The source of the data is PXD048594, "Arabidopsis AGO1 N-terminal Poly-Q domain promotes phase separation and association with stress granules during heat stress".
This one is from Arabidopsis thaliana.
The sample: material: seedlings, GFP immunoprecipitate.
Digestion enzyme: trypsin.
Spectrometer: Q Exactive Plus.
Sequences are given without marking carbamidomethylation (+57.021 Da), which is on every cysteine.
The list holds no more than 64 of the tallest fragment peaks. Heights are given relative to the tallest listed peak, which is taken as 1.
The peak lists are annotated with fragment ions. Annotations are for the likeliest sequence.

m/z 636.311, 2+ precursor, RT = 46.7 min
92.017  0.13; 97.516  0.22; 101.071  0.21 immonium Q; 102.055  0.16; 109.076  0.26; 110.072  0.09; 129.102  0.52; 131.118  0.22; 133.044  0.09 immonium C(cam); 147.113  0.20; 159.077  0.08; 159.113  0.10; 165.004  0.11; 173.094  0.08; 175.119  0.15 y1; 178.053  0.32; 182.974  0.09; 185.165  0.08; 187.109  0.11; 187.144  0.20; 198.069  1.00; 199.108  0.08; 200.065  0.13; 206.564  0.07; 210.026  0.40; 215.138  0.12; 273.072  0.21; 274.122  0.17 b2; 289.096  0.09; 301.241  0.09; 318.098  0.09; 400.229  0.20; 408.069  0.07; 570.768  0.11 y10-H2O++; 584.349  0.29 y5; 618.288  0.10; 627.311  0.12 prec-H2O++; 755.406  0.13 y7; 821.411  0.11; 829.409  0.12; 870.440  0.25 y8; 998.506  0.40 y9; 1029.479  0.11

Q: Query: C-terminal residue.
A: Arginine (R).

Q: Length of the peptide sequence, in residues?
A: Residues: 11.

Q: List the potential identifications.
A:
#1 ICQDGNPQLAR (very strong, 99%)

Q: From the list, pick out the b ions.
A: b2.

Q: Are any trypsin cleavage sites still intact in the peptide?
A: No missed cleavages.

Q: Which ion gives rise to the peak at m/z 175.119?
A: The ion observed at m/z 175.119 is y1. It represents the last residue (R), charge 1+.